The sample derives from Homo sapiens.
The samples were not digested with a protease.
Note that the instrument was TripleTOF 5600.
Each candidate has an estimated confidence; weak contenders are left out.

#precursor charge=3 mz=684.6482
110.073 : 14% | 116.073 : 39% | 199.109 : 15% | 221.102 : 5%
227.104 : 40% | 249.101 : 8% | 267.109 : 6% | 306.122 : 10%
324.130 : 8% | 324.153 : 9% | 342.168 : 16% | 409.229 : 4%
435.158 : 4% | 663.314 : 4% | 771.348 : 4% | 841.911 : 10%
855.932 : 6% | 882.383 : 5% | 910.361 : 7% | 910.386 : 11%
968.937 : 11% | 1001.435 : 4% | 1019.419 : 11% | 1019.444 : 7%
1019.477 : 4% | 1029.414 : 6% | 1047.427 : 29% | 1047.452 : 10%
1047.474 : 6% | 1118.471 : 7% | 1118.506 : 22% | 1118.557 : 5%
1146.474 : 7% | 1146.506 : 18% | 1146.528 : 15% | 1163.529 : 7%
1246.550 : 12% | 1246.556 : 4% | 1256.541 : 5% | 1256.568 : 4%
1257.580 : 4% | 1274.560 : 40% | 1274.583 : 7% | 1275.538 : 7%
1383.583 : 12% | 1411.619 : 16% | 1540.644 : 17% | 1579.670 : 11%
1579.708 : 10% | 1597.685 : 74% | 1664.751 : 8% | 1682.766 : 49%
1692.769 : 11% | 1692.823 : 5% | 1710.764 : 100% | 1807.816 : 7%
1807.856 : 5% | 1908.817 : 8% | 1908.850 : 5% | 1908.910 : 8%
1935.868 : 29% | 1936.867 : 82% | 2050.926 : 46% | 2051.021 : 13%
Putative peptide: EEQRYTCHVQHEGLPEP
Confidence: very strong, 99%
Modifications: none | Backbone bonds with an ion: 10 of 16 | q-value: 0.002
Ions assigned: b14 at 1710.76; b16 at 1936.87; b13 at 1597.69; a14 at 1682.77; b10 at 1274.56; y2-H2O at 227.10; y1 at 116.07; b8 at 1047.43; a9 at 1118.51; b9 at 1146.51; b12 at 1540.64; b11 at 1411.62; y3 at 342.17; immonium H at 110.07; b13-H2O at 1579.67; b14-H2O at 1692.77; b16 2+ at 968.94; HEG-H2O internal at 306.12; y3-H2O at 324.15; HEG internal at 324.13; HE-H2O internal at 249.10; a8 at 1019.44; b7 at 910.36; b15 at 1807.82; b8-H2O at 1029.41; HE internal at 267.11; b10-H2O at 1256.54; a16 at 1908.85; a7 at 882.38; a10 at 1246.56